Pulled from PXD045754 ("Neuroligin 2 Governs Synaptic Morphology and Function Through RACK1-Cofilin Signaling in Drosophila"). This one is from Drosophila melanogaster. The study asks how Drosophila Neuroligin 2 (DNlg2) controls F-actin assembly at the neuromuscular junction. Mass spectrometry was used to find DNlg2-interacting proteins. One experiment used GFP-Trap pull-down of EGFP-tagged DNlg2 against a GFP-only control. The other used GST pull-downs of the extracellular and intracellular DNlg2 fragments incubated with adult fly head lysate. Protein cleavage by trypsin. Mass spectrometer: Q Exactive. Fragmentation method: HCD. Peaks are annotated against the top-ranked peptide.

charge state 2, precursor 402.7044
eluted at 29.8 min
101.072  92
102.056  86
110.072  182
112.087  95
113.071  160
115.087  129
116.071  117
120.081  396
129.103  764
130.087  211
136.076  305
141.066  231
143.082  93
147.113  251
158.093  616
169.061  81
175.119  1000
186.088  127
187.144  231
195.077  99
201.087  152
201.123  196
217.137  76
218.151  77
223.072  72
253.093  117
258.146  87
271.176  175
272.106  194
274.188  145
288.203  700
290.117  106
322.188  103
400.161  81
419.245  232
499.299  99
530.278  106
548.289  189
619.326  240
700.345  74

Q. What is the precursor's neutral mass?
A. Computed: 803.394 Da. Method: (m/z − 1.00728) × 2.

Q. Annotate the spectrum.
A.
- y1 +R, 175.119
- y2 +L, 288.203
- y3 +M, 419.245
- y4 +E, 548.289
- y5 +A, 619.326
- b2 +NA, 186.088
- y2-NH3, 271.176
- y4-H2O, 530.278
- b2-NH3, 169.061
- a2, 158.093
- int(AA-CO), 115.087
- int(AA), 143.082
- int(AE), 201.087
- immonium E, 102.056
- immonium R-NH3, 112.087

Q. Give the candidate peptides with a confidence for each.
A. {"NAAEMLR": "high, 95%"}